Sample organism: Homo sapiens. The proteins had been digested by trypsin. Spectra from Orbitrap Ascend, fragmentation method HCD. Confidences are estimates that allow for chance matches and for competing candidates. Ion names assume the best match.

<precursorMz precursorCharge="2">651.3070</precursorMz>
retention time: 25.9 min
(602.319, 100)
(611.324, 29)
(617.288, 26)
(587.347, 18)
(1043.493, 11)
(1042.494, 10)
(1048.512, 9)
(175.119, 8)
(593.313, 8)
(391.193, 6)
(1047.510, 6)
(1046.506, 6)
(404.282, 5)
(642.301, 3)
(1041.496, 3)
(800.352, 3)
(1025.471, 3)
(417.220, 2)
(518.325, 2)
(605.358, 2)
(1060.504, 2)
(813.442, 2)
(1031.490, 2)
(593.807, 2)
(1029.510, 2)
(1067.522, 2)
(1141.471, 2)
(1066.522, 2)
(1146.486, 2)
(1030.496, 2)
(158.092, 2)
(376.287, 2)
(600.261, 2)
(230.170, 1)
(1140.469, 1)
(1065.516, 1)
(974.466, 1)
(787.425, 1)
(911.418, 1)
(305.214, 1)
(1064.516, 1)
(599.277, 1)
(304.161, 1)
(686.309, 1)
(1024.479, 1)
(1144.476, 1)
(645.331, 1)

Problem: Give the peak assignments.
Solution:
175.119,y1
304.161,y2
391.193,y3
617.288,y5
404.282,b1
518.325,b2
911.418,b5
158.092,y1-NH3
599.277,y5-H2O
600.261,y5-NH3
686.309,y6-H3PO4
800.352,y7-H3PO4
587.347,b3-H3PO4
813.442,b5-H3PO4
1029.510,b7-H3PO4
376.287,a1
602.319,precursor-H3PO4^2+
642.301,precursor-H2O^2+
305.214,tag ion

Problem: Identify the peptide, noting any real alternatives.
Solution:
#1 (+304.21)-VNS(+79.97)PESER [99%]

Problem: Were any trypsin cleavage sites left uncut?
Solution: Zero missed sites.

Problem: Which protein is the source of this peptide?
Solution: Tau-tubulin kinase 1 (TTBK1, Q5TCY1), residues 454 to 461.